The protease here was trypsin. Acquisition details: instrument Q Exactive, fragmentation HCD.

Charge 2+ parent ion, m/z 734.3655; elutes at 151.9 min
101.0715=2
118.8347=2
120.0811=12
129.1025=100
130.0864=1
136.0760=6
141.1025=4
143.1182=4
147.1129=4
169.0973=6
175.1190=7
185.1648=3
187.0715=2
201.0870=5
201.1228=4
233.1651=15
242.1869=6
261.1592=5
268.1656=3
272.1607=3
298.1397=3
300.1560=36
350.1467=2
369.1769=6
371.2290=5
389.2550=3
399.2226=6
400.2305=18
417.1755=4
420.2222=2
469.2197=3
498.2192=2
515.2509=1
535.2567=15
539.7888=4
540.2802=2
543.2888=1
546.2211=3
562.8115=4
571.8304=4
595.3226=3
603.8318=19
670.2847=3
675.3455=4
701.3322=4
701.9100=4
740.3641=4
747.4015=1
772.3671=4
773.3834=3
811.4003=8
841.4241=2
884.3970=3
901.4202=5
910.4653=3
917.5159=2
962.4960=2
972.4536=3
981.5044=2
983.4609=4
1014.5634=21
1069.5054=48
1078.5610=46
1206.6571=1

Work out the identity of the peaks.
- 101.07: imm Q
- 175.12: y1
- 187.07: b2
- 268.17: internal VPA
- 272.16: a3
- 298.14: internal PAE
- 300.16: b3
- 369.18: internal PAEA
- 371.23: a4
- 399.22: b4
- 400.23: y3
- 535.26: y9^2
- 670.28: internal PAEAWD
- 701.33: y5
- 772.37: y6
- 884.40: y7-NH3
- 901.42: y7
- 972.45: y8
- 1069.51: y9

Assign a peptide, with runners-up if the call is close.
ADLVPAEAWDPQR - 0.99